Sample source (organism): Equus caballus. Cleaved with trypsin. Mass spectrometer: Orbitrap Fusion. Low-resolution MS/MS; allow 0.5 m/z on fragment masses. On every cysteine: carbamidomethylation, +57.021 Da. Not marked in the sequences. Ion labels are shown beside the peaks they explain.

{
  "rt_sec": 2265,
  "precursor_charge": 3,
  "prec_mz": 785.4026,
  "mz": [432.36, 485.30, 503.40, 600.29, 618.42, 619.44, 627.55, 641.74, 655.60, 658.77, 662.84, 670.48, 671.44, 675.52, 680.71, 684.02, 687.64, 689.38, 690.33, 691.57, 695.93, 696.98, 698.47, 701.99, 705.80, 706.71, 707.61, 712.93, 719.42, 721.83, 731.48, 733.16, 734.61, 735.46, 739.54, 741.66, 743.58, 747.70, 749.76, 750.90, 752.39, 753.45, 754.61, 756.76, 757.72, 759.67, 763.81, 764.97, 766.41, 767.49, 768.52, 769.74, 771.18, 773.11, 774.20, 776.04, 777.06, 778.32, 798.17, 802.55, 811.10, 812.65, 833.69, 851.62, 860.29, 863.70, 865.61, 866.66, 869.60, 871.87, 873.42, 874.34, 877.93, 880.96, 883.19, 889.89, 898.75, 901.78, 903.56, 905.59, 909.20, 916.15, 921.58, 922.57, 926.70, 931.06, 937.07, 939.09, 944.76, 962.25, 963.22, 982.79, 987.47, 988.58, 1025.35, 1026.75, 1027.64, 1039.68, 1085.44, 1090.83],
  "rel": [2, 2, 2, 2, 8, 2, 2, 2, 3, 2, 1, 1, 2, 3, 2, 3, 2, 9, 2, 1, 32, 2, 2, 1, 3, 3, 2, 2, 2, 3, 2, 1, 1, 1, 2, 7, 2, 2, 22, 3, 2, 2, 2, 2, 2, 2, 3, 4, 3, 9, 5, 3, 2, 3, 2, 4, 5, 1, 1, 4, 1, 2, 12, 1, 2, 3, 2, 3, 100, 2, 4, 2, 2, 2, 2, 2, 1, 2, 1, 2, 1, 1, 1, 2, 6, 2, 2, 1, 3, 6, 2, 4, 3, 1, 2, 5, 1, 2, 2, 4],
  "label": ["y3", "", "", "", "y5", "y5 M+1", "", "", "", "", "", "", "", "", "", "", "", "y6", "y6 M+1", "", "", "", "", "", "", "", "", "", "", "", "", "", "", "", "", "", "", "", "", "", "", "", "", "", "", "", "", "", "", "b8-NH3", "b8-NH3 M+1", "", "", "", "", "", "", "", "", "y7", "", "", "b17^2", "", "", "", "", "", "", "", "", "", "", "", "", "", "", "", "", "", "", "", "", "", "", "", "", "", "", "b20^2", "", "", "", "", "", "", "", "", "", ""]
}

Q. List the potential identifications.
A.
1. AEIDGLKGQNAALEAAIADAEQR (99%)